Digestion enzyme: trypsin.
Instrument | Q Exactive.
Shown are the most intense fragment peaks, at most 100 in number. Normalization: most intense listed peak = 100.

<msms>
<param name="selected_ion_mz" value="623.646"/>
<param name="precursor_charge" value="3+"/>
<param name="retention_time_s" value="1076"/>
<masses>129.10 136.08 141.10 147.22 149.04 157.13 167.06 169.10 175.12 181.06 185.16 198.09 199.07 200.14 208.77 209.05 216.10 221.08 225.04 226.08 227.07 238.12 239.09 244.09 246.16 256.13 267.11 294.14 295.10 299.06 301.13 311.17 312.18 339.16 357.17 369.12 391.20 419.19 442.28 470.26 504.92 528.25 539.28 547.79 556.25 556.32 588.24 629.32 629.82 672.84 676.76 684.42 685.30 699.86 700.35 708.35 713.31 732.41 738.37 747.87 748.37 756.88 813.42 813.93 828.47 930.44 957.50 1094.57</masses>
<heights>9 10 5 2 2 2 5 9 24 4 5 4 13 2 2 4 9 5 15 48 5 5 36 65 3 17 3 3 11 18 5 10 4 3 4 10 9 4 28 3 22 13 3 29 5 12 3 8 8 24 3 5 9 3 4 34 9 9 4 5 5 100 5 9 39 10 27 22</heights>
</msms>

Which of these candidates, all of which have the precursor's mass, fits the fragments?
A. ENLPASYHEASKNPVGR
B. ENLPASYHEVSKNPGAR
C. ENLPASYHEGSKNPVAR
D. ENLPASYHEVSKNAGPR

The answer is ENLPASYHEGSKNPVAR, option C. Compare the matched b and y ions: 12 for A, 13 for B, 16 for C and 12 for D.

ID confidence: 0.99
Explained peaks: 756.88 (y14^2) | 244.09 (b2) | 226.08 (b2-H2O) | 828.47 (y8) | 708.35 (y13^2) | 547.79 (y10^2) | 442.28 (y4) | 957.50 (y9) | 672.84 (y12^2) | 175.12 (y1) | 504.92 (y14^3) | 1094.57 (y10) | 256.13 (internal-PAS) | 556.32 (y5) | 311.17 (internal-NPV) | 136.08 (immonium Y) | 685.30 (internal-PASYHE) | 216.10 (a2) | 813.93 (y15^2 isotope) | 169.10 (internal-PA) | 629.82 (y11^2 isotope) | 629.32 (y11^2) | 141.10 (internal-PA-CO) | 748.37 (y14-NH3^2) | 238.12 (internal-PAS-H2O) | 747.87 (y14-H2O^2) | 813.42 (y15^2) | 227.07 (b2-NH3) | 684.42 (y6) | 301.13 (internal-YH) | 419.19 (internal-PASY) | 357.17 (b3) | 339.16 (b3-H2O) | 539.28 (y10-NH3^2) | 470.26 (y9-H2O^2) | 267.11 (internal-HE) | 246.16 (y2)